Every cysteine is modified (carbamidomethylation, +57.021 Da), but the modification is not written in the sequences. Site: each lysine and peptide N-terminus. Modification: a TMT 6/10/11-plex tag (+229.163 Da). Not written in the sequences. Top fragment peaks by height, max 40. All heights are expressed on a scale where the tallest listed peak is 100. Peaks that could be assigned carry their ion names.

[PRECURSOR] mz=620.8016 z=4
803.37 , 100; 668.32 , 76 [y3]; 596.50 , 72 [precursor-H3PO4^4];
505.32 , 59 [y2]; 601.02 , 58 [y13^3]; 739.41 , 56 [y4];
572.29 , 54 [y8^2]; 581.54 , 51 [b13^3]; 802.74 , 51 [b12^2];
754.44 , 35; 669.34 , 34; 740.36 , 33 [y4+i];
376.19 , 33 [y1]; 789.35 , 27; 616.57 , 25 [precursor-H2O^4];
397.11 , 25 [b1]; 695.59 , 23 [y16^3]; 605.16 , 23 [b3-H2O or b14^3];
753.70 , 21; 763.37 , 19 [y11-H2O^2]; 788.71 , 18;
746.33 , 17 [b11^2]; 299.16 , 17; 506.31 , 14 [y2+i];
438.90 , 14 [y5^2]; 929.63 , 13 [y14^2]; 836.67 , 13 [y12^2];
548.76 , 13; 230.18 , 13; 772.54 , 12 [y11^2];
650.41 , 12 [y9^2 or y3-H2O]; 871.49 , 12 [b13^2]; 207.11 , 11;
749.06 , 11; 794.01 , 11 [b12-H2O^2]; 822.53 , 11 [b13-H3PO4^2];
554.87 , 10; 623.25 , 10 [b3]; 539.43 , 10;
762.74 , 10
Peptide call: S(ph)PEGEQEDRPGLHAYEK
Confidence: 0.99
Modified residues: phosphorylation on S1
Elemental formula: C98[13C]8H165N26[15N]2O38P
Matched intensity: 71%
Bonds covered: 12 of 16
Protein match: Lymphocyte-specific protein 1 (LSP1, P33241)
Position in protein: 111-127

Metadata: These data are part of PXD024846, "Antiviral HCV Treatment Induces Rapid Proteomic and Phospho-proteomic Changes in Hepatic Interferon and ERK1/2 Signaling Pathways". Organism of origin: Homo sapiens. The study asks how the liver proteome and phosphoproteome change when chronic hepatitis C is treated with direct-acting antivirals. Paired liver biopsies from 8 patients, taken before and immediately after treatment, were TMT-labelled and analysed for global proteins and phosphopeptides. Experimental condition: material: liver biopsy; clinical group: chronic hepatitis C virus infection; treatment: before and after direct-acting antiviral therapy mixed in TMT plex. MS/MS acquired on Orbitrap Fusion. The fragment scans are low resolution (about ±0.5 m/z).